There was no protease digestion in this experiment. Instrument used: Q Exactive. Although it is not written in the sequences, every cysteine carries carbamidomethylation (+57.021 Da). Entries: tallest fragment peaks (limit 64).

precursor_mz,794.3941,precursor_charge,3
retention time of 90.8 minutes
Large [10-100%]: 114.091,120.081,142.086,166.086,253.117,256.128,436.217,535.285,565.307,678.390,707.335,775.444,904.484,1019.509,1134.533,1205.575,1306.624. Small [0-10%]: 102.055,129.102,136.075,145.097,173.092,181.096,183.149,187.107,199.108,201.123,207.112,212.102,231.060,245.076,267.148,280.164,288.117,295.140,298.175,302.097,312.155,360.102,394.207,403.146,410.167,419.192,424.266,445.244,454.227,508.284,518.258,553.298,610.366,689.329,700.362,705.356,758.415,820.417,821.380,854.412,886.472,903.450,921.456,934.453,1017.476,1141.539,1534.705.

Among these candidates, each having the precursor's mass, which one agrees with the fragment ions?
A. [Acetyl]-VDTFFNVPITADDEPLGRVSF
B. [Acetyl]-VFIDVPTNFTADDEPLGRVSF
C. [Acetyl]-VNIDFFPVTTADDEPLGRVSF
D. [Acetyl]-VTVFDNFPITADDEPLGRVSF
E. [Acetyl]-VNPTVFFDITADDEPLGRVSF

E = [Acetyl]-VNPTVFFDITADDEPLGRVSF. How many b and y ions match? 12 for A, 12 for B, 13 for C, 12 for D and 16 for E.

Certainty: 0.99
Fragment matches: 102.06 imm E; 114.09 a(1); 120.08 imm F; 142.09 b(1); 145.10 int(TA-CO); 166.09 y(1); 173.09 int(TA); 181.10 int(PT-H2O); 187.11 int(VS); 199.11 int(PT); 201.12 int(TV); 212.10 int(NP); 231.06 int(DD); 245.08 int(DE); 253.12 y(2); 256.13 b(2); 280.16 int(PTV-H2O); 288.12 int(TAD); 298.18 int(PTV); 302.10 int(ADD); 360.10 int(DDE); 403.15 int(TADD); 410.17 int(FFD); 424.27 int(PLGR); 436.22 b(4)-H2O; 445.24 int(PTVF); 454.23 b(4); 508.28 y(4); 535.29 b(5)-H2O; 553.30 b(5); 565.31 y(5); 610.37 int(PLGRVS); 678.39 y(6); 700.36 b(6); 707.34 int(PTVFFD); 758.42 y(7)-NH3; 775.44 y(7); 886.47 y(8)-H2O; 904.48 y(8); 1019.51 y(9); 1134.53 y(10); 1205.58 y(11); 1306.62 y(12)